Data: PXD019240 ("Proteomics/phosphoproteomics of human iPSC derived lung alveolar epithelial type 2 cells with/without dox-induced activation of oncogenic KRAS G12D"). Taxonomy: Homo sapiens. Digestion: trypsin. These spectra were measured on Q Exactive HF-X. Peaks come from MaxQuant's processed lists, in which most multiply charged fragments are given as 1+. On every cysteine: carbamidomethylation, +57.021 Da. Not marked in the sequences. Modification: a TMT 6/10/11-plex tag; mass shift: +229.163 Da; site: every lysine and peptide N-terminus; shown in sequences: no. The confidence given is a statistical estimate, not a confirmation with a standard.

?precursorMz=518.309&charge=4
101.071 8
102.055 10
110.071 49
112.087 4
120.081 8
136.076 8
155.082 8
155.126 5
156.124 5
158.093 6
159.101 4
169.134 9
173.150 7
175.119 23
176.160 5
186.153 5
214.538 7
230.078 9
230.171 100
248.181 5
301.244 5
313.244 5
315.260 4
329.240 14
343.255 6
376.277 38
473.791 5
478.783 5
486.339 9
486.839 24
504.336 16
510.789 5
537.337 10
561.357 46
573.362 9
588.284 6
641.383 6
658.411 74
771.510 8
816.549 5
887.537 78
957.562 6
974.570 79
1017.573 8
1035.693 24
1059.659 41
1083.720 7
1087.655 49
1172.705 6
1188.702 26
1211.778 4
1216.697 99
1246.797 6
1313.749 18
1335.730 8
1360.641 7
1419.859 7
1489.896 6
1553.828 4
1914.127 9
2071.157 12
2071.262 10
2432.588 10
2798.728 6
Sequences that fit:
- KGQDSIEPVPGQK | near certain, 99%
Mods: only the fixed ones
Calculated mass: 2069.2089 Da
Protein: Translation initiation factor eIF2B subunit gamma (EIF2B3, Q9NR50)
Protein positions: 134-146
Taxon: Homo sapiens
Precursor neutral mass: 2069.207 Da
Fragment assignments: 101.071: imm Q, 102.055: imm E, 155.082: int PG, 230.171: intact tag, 376.277: y1, 478.783: b5-H2O²⁺, 504.336: y2, 561.357: y3, 641.383: y4-NH3, 658.411: y4, 887.537: b4, 974.570: b5, 1059.659: a6, 1087.655: b6, 1188.702: a7, 1216.697: b7, 1313.749: b8